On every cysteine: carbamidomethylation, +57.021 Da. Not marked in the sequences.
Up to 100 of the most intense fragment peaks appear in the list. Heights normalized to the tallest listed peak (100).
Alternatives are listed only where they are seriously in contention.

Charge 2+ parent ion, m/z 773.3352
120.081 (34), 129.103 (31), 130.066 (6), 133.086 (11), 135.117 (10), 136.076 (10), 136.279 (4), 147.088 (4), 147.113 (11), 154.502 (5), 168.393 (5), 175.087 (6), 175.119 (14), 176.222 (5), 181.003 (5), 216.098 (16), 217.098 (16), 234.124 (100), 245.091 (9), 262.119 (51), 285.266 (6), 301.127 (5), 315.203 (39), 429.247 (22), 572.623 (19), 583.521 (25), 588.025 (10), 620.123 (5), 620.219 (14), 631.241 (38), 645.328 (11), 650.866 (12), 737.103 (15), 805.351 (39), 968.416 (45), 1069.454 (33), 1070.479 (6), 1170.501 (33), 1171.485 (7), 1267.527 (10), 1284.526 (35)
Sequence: NFNTTYCSENPAK, high
Mods: only the fixed ones
Formula: C65H96N18O24S
Theoretical neutral mass: 1544.6566 Da
Error: -0.5 ppm
Explained intensity: 62%
Bond coverage: 8 of 12
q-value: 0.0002
Precursor neutral mass: 1544.656 Da
Peak assignments:
m/z 147.113: y1
m/z 315.203: y3
m/z 429.247: y4
m/z 805.351: y7
m/z 968.416: y8
m/z 1069.454: y9
m/z 1170.501: y10
m/z 262.119: b2
m/z 129.103: y1-H2O
m/z 1267.527: y11-NH3
m/z 245.091: b2-NH3
m/z 234.124: a2
m/z 216.098: int NT
m/z 120.081: immonium F
m/z 136.076: immonium Y

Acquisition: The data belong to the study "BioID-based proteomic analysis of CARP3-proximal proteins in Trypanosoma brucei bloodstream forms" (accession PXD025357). The biological source of the sample is Trypanosoma brucei. Recorded for this sample: material: cells; time: bloodstream form. Proteins were subjected to digestion with trypsin. Instrument = Q Exactive. Fragment peaks have been charge-reduced to 1+ wherever their charge could be determined.